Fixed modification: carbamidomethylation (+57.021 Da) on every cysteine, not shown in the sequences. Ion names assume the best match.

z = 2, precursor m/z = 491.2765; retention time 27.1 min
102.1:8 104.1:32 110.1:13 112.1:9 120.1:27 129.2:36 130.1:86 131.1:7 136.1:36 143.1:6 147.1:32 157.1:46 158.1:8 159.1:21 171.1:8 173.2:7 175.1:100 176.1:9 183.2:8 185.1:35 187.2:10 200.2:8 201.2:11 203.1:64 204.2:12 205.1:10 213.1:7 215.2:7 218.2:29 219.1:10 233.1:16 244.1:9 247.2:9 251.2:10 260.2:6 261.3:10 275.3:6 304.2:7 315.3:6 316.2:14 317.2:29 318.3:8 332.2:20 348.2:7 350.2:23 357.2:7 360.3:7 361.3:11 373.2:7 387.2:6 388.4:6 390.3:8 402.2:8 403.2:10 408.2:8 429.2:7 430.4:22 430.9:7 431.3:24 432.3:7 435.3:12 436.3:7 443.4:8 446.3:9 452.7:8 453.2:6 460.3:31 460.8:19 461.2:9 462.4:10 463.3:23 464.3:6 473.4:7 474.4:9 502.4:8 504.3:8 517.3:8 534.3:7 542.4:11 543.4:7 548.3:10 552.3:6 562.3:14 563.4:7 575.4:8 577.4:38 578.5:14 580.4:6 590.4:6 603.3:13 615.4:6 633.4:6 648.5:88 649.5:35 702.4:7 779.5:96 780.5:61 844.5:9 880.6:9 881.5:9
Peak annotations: y1 +K 147.1, y2 +A 218.2, y3 +V 317.2, y4 +L 430.4, y5 +F 577.4, y6 +A 648.5, y7 +M 779.5, y7 2+ 390.3, y8 +T 880.6, b2 +TT 203.1, b5 +MAF 552.3, y1-H2O 129.2, y1-NH3 130.1, y2-H2O 200.2, y2-NH3 201.2, b2-H2O 185.1, b3-H2O 316.2, b4-H2O 387.2, b5-H2O 534.3, a2 175.1, imm(M) 104.1, imm(F) 120.1, y5 isotope 578.5, y6 isotope 649.5, y7 isotope 780.5
Peptide call: TTMAFLVAK
ID confidence: 99%
Error: +2.0 ppm
Bond coverage: 8 of 8
Protein's organism: Nitrosopumilus maritimus
Measured neutral mass: 980.538 Da
Stretches of unproven order: none

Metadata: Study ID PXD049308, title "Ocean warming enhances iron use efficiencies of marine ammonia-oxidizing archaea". Sampled organism(s): Nitrosopumilus maritimus SCM1. The study asks how growth temperature and iron availability interact to shape iron requirements and iron use efficiency in the marine ammonia-oxidizing archaeon Nitrosopumilus maritimus SCM1. Cultures were grown at 23, 27 and 32 °C under low-iron (250 nM) and high-iron (1.25 µM) conditions, and whole-cell proteomes were compared. Sample conditions: strain: SCM1; material: whole cells; medium: trace metal clean medium with 1 mM ammonia. The proteins had been digested by trypsin. The experiment used Orbitrap Fusion as its mass spectrometer. Fragment tolerance: 0.5 m/z.